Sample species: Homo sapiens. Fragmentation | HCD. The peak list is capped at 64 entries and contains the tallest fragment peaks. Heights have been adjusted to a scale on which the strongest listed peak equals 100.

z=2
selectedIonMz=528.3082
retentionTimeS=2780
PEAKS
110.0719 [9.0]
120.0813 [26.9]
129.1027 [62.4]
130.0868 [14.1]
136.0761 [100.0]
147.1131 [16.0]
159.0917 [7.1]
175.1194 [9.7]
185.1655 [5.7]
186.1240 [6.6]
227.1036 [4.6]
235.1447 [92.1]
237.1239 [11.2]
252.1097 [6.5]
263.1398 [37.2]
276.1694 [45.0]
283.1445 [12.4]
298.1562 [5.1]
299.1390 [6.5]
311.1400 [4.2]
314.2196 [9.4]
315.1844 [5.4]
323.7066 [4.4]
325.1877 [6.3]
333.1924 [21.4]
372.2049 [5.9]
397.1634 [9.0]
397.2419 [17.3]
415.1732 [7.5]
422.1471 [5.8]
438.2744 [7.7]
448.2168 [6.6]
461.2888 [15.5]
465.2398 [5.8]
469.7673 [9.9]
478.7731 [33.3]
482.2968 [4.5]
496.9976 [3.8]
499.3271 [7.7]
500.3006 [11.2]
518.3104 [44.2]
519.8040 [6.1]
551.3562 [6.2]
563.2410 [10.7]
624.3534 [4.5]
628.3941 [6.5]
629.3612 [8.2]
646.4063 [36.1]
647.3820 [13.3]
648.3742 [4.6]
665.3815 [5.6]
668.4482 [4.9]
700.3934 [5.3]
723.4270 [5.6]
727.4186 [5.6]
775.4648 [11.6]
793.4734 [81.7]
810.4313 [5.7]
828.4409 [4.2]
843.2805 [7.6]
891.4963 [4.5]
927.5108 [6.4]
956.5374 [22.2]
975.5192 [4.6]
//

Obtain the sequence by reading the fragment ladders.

The neutral mass of the precursor (m/z 528.3082, 2+) is 1054.602 Da.

Series: y; read from: C-terminus; start: water plus a proton (19.018):
y1 147.1131: +128.0953 = K
y2 333.1924: +186.0793 = W
y3 461.2888: +128.0964 = K
y4 518.3104: +57.0216 = G
y5 646.4063: +128.0959 = K
y6 793.4734: +147.0671 = F
y7 956.5374: +163.0640 = Y
Interval from the last y ion to the full peptide (MH+): 99.07 = V

b ions: N-terminus first, starting mass one proton (1.007):
b2 263.1398: +262.1325 = possibly V + Y (order not shown)
b 723.4270: +460.2872 = a stretch of undetermined residues
Going from the last b ion to the whole peptide (MH+ minus water): 314.17 = possibly K + W (order not shown)

The peptide in the match is VYFKGKWK, at 1054.596 Da by calculation.

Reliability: almost certain
Interpreted peaks: immonium Y = 136.0761, a2 = 235.1447, y6 = 793.4734, y1-H2O = 129.1027, int FK = 276.1694, y4 = 518.3104, b2 = 263.1398, y5 = 646.4063, y7^2 = 478.7731, immonium F = 120.0813, y7 = 956.5374, y2 = 333.1924, y6^2 = 397.2419, y1 = 147.1131, y3 = 461.2888, y1-NH3 = 130.0868, int YF-CO = 283.1445, y4-H2O = 500.3006, int KGK = 314.2196, immonium W = 159.0917, int KG = 186.1240, int GKW = 372.2049, b6 = 723.4270, y2-H2O = 315.1844, b7-H2O = 891.4963, y5^2 = 323.7066, int YF = 311.1400